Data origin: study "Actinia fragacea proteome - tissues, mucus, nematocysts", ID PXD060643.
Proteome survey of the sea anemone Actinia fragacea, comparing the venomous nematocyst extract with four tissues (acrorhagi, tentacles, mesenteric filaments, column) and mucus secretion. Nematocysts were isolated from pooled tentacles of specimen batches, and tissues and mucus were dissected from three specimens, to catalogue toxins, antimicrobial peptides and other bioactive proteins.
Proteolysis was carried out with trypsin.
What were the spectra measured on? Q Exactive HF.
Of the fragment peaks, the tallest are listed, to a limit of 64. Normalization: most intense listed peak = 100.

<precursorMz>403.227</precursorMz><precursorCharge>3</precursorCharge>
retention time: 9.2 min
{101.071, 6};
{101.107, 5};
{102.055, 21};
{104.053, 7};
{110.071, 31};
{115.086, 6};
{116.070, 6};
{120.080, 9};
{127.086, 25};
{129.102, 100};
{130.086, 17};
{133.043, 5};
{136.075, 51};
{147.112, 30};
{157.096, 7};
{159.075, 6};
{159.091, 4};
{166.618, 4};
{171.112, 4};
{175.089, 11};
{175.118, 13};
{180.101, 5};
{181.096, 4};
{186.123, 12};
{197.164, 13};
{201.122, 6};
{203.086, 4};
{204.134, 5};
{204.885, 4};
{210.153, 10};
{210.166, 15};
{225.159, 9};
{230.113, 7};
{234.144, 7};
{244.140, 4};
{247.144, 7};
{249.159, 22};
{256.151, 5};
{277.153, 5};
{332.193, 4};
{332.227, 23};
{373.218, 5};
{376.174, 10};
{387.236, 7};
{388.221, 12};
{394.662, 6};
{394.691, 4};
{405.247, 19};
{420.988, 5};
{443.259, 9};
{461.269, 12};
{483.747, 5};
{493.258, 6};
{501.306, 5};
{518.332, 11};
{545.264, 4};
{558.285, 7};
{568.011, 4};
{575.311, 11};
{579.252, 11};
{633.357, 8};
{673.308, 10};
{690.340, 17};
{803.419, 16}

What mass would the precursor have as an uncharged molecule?
1206.659 Da, where the mass equals 3 times (m/z − 1.00728).

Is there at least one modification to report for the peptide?
No, there is none to report.

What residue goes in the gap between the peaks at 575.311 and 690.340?
A residue mass of 115.027, that of aspartate (D), matches the observed gap of 115.029.

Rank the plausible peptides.
KLYLDNEGKK, almost certain

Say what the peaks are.
y1+ 147.112; y3+ 332.227; y3++ 166.618; y4+ 461.269; y5+ 575.311; y6+ 690.340; y7+ 803.419; y8++ 483.747; b3+ 405.247; b4+ 518.332; b5+ 633.357; y1-H2O+ 129.102; y1-NH3+ 130.086; y4-H2O+ 443.259; y5-NH3+ 558.285; y6-NH3+ 673.308; b2-NH3+ 225.159; b3-H2O+ 387.236; b3-NH3+ 388.221; b4-NH3+ 501.306; a1+ 101.107; Imm-E 102.055; Imm-Y 136.075

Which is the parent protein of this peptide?
Glutamyl aminopeptidase-like (LOC116299876, A0A6P8IDN8, Actinia tenebrosa), residues 117 to 126.

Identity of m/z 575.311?
It is y5+ at m/z 575.311: the last 5 residues (NEGKK), charge 1+.